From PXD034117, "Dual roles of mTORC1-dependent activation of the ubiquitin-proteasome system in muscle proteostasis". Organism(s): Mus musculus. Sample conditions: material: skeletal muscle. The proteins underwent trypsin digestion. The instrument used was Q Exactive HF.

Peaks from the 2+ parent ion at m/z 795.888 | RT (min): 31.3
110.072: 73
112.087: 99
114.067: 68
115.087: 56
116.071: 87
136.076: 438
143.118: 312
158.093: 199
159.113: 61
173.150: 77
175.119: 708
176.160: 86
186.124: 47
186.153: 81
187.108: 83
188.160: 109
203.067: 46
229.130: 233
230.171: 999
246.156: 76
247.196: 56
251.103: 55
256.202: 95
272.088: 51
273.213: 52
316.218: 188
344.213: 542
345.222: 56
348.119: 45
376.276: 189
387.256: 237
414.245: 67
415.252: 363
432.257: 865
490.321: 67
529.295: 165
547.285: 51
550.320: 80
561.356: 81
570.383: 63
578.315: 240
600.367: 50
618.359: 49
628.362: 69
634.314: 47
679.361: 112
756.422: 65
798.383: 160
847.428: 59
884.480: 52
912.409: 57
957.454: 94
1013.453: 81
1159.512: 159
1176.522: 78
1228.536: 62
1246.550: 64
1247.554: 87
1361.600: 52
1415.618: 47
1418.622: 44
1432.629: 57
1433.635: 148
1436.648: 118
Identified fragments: 175.119 -> y(1); 246.156 -> y(2); 345.222 -> y(3); 432.257 -> y(4); 547.285 -> y(5); 634.314 -> y(6); 912.409 -> y(8); 1013.453 -> y(9); 1176.522 -> y(10); 1247.554 -> y(11); 344.213 -> b(1); 415.252 -> b(2); 578.315 -> b(3); 679.361 -> b(4); 957.454 -> b(6); 1159.512 -> b(8); 1246.550 -> b(9); 158.093 -> y(1)-NH3; 229.130 -> y(2)-NH3; 414.245 -> y(4)-H2O; 1228.536 -> b(9)-H2O; 316.218 -> a(1); 387.256 -> a(2); 550.320 -> a(3); 159.113 -> internal-SV-CO; 187.108 -> internal-SV; 203.067 -> internal-SD; 251.103 -> internal-YS; 112.087 -> immonium R-NH3; 136.076 -> immonium Y; 230.171 -> intact tag
Putative peptide: [+229.1629]-NAYTDYSDSVAR
ID confidence: 0.99
Modified residues: a TMT 6/10/11-plex tag on the N-terminus; Chemical formula: C65[13C]4H104N17[15N]O25; Explained intensity: 70%; Cleavages seen: 10 of 11; From protein: Transmembrane anterior posterior transformation protein 1 (Tapt1, Q4VBD2); Location: 386-397; Precursor neutral mass: 1589.761 Da